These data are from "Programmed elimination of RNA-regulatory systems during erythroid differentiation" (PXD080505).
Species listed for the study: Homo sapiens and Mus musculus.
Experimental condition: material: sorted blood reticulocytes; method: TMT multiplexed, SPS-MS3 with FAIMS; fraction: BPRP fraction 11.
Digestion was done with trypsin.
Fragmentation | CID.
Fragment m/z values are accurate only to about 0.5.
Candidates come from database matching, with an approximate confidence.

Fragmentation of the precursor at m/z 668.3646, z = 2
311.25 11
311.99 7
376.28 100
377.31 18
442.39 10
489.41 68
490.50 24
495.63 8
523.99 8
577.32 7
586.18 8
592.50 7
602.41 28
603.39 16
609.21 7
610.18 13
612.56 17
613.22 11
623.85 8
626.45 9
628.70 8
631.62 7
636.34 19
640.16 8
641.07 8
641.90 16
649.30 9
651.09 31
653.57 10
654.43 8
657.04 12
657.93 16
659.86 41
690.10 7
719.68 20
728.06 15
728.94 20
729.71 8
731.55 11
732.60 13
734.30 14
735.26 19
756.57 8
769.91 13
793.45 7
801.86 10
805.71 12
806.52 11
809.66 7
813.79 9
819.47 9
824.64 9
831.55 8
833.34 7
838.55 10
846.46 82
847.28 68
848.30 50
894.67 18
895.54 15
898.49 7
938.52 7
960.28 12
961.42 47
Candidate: FYMYEILK[TMT6plex]
Reliability: tentative
Other contenders: FYMYELLK[TMT6plex], tentative
Leucine and isoleucine cannot be told apart here.
Annotated peaks under the best match: 311.25 is b2; 376.28 is y1; 377.31 is y1 13C; 489.41 is y2; 490.50 is y2 13C; 577.32 is a4; 602.41 is y3; 731.55 is y4; 734.30 is b5; 894.67 is y5